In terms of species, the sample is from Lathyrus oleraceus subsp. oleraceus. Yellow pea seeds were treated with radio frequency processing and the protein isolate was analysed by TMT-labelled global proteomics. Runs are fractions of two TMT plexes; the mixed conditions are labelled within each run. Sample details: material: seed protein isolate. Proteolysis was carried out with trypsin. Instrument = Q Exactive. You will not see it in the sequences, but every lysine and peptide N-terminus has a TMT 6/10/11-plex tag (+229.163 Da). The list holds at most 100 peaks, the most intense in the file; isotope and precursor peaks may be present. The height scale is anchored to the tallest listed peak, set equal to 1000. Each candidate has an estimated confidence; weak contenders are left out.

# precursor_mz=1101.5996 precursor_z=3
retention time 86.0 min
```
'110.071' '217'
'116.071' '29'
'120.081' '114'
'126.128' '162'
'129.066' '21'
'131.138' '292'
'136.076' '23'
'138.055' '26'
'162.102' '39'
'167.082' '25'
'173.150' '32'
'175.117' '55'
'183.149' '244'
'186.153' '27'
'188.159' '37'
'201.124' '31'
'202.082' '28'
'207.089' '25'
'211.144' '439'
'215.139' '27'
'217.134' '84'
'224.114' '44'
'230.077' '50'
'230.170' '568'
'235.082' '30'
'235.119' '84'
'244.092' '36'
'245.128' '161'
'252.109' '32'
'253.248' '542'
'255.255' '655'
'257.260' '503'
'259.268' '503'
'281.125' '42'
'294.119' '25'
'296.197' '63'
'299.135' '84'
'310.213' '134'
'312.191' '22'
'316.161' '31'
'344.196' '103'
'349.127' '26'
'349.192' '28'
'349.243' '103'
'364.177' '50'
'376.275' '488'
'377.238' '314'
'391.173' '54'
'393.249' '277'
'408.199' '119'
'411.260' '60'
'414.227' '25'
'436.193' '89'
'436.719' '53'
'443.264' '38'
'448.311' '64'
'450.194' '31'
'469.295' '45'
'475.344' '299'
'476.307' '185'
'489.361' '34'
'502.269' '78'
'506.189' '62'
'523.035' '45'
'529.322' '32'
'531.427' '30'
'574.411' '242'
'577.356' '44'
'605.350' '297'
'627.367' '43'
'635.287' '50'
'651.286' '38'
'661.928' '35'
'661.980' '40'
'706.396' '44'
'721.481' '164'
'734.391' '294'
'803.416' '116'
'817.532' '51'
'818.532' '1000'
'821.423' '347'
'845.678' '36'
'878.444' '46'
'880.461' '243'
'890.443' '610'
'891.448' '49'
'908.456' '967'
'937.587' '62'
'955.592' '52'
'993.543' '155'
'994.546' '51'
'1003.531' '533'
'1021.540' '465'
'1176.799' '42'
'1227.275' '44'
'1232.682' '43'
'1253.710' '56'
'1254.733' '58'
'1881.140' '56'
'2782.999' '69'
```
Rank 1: FVEESSIPLVTIFNNEPSNHPFVVK selected as M+1 (prob. 80%) / FVEESSIPLVTIFNNEPSDHPFVVK (prob. 5%)
Different peptides fit this precursor.
Marked peaks (best match): 818.532 -> y5, 908.456 -> b6, 890.443 -> b6-H2O, 230.170 -> intact tag, 1003.531 -> b7-H2O, 376.275 -> y1, 1021.540 -> b7, 211.144 -> int IP, 821.423 -> b5, 377.238 -> b1, 475.344 -> y2, 605.350 -> b3, 734.391 -> b4, 131.138 -> reporter ion, 183.149 -> int IP-CO, 880.461 -> a6, 574.411 -> y3, 110.071 -> imm(H), 476.307 -> b2, 721.481 -> y4, 126.128 -> reporter ion, 245.128 -> int PF, 993.543 -> a7, 310.213 -> int PLV, 803.416 -> b5-H2O, 120.081 -> imm(F), 349.243 -> a1, 344.196 -> int PFV, 436.193 -> int PSNH, 217.134 -> int PF-CO, 299.135 -> int PSN, 235.119 -> int HP, 448.311 -> a2, 411.260 -> int SIPL, 1253.710 -> y9, 955.592 -> y6, 994.546 -> a7+i, 891.448 -> b6-H2O+i, 577.356 -> a3, 224.114 -> int NH-CO, 706.396 -> a4, 1232.682 -> y20-NH3²⁺, 627.367 -> y9²⁺, 281.125 -> int PSN-H2O, 443.264 -> int PFVV, 244.092 -> int NE, 252.109 -> int NH, 201.124 -> int SI, 202.082 -> int SN, 215.139 -> int TI